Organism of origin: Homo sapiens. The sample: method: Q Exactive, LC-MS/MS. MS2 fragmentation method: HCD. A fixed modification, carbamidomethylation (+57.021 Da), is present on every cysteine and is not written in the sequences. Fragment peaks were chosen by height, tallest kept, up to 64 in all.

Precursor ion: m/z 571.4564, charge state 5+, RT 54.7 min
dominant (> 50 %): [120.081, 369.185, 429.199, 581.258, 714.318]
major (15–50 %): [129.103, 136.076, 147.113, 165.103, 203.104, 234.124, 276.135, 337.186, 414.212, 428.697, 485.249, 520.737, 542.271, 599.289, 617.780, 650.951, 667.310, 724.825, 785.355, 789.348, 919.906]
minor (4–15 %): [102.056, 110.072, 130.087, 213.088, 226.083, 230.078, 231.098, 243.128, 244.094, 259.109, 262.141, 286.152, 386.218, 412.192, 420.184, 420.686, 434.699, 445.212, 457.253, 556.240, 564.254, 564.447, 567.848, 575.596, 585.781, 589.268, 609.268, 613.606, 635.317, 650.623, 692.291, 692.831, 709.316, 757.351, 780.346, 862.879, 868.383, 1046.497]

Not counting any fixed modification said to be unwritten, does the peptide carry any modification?
Yes, namely oxidation on M24.

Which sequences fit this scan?
REQAGGDATENFEDVGHSTDAREM[Oxidation]SK (prob. 99%)

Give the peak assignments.
102.06 = imm E | 110.07 = imm H | 120.08 = imm F | 129.10 = y1-H2O | 130.09 = y1-NH3 | 147.11 = y1 | 203.10 = int. TE-CO | 213.09 = int. TE-H2O | 226.08 = int. EN-H2O | 230.08 = int. GGD | 231.10 = int. TE | 234.12 = b4-H2O(2+) | 243.13 = b4(2+) | 244.09 = int. EN | 286.15 = b2 | 337.19 = y6-CH4SO(2+) | 369.19 = y6(2+) | 386.22 = a3 | 412.19 = y11(3+) | 414.21 = b3 | 434.70 = b9-H2O(2+) | 445.21 = y12(3+) | 457.25 = a4 | 485.25 = b4 | 520.74 = y9(2+) | 542.27 = b5 | 556.24 = b11-H2O(2+) | 567.85 = parent-H2O(5+) | 575.60 = y15(3+) | 585.78 = y11-CH4SO(2+) | 589.27 = y10(2+) | 599.29 = b6 | 609.27 = y11-NH3(2+) | 613.61 = y16(3+) | 617.78 = y11(2+) | 635.32 = y12-CH4SO(2+) | 667.31 = y12(2+) | 692.83 = y13-CH4SO(2+) | 714.32 = b7 | 724.83 = y13(2+) | 757.35 = y14-CH4SO(2+) | 780.35 = y14-H2O(2+) | 785.36 = b8 | 789.35 = y14(2+) | 862.88 = y15(2+) | 919.91 = y16(2+)

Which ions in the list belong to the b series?
b2, b3, b4, b5, b6, b7 and b8.

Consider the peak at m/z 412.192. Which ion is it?
The signal at m/z 412.192 is annotated y11(3+): the last 11 residues (GHSTDAREMSK), charge 3+.

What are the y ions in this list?
y1, y6, y9, y10, y11, y12, y13, y14, y15 and y16.